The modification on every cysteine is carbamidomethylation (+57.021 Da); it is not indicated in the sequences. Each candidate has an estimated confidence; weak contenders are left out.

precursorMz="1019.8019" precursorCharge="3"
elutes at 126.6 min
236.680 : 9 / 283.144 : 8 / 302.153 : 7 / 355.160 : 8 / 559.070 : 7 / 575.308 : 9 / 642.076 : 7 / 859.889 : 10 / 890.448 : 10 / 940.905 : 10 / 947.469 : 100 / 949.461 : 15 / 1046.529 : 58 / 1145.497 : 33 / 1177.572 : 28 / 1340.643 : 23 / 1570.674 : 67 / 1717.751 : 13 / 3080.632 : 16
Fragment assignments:
302.153 → b3
355.160 → PEQ internal
575.308 → y5
890.448 → y8
940.905 → b16++
947.469 → y9
1046.529 → y10
1145.497 → b10
1177.572 → y11
1340.643 → y12
1570.674 → b14
1717.751 → b15
Best candidate: GIMEGEYDHLPEQAFYMVGSIDEAVEK
Reliability: probable
PTMs: none; Monoisotopic mass: 3056.3783 Da; Precursor mass error: +1.8 ppm; Bond coverage: 9 of 26; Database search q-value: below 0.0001; Measured neutral mass: 3056.384 Da; Stretches of unproven order: G1-M3, E4-L10, P11-A14, S20-D22, E23-K27

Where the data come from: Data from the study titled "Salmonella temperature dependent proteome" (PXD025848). The sample under study is from Salmonella enterica subsp. enterica serovar Typhimurium str. 14028S. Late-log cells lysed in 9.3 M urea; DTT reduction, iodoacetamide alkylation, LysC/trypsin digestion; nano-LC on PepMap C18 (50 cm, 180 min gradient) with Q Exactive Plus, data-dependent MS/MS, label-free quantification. Experimental condition: strain: 14028s (NCTC 12023); genotype: wild type; material: whole cell lysate; treatment: growth temperature 20 °C; medium: LB medium. Cleavage enzyme: trypsin.